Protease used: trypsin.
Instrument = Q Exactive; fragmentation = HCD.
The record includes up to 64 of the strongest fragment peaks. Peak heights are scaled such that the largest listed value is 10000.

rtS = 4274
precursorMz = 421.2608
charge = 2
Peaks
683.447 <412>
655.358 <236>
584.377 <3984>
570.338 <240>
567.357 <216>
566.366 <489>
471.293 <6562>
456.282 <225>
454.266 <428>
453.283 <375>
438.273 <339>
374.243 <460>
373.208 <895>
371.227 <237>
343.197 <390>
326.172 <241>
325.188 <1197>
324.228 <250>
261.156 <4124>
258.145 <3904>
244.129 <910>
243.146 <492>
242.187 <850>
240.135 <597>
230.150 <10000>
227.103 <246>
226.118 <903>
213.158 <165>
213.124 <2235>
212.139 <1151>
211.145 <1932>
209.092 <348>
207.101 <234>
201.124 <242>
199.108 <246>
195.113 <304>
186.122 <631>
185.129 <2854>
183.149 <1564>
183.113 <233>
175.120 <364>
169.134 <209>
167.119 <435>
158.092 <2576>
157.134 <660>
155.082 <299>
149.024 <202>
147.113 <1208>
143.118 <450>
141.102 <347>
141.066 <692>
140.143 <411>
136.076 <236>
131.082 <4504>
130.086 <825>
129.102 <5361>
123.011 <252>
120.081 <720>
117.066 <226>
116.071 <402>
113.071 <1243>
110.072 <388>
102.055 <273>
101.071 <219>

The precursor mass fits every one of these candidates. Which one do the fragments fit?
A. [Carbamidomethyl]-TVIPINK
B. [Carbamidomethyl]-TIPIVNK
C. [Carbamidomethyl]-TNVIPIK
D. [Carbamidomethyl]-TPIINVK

Choose A, [Carbamidomethyl]-TVIPINK.

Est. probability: 0.85
Ions assigned:
y1-H2O 129.10
y1-NH3 130.09
a1 131.08
y1 147.11
internal IP-CO 183.15
internal IP 211.15
internal VI 213.16
a2 230.15
b2-H2O 240.14
y2-H2O 243.15
y2-NH3 244.13
b2 258.15
y2 261.16
internal IPI 324.23
internal PIN 325.19
b3 371.23
y3 374.24
internal IPIN 438.27
y4-H2O 453.28
y4-NH3 454.27
y4 471.29
y5-NH3 567.36
y5 584.38
y6 683.45